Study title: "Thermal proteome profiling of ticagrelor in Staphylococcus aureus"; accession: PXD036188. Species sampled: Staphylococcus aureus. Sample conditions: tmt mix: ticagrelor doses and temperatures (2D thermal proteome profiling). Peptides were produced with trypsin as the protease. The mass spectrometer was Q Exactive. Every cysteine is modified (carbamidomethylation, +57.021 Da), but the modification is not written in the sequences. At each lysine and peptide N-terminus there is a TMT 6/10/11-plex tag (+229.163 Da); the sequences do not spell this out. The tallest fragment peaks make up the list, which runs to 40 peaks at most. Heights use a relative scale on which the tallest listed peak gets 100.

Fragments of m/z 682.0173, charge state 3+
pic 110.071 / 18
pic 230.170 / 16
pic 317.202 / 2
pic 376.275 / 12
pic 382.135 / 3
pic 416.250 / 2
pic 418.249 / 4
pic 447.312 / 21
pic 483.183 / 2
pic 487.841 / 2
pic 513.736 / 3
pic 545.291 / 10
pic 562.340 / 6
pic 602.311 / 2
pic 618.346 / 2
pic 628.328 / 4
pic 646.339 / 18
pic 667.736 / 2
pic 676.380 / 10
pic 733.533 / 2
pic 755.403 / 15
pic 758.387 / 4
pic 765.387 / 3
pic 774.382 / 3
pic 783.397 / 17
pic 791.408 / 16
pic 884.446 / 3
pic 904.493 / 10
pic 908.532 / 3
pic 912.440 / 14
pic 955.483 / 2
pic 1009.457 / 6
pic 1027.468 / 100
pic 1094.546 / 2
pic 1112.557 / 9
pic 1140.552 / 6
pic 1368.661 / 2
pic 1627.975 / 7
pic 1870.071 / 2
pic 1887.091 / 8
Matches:
1) WETHEDILDNDAK (99%)
Formula: C84[13C]8H140N20[15N]2O30; Mass error: -0.7 ppm; Intensity explained: 88%; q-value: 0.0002; Observed mass: 2043.030 Da; Residues the ladder does not order: none
Fragment matches:
110.071	imm. H
230.170	cleaved tag
376.275	y1
382.135	int. HED
416.250	b1
447.312	y2
483.183	int. THED
545.291	b2
562.340	y3
618.346	a3
628.328	b3-H2O
646.339	b3
676.380	y4
755.403	a4
765.387	b4-H2O
774.382	y5-NH3
783.397	b4
791.408	y5
884.446	a5
904.493	y6
912.440	b5
1009.457	b6-H2O
1027.468	b6
1112.557	a7
1140.552	b7
1368.661	b9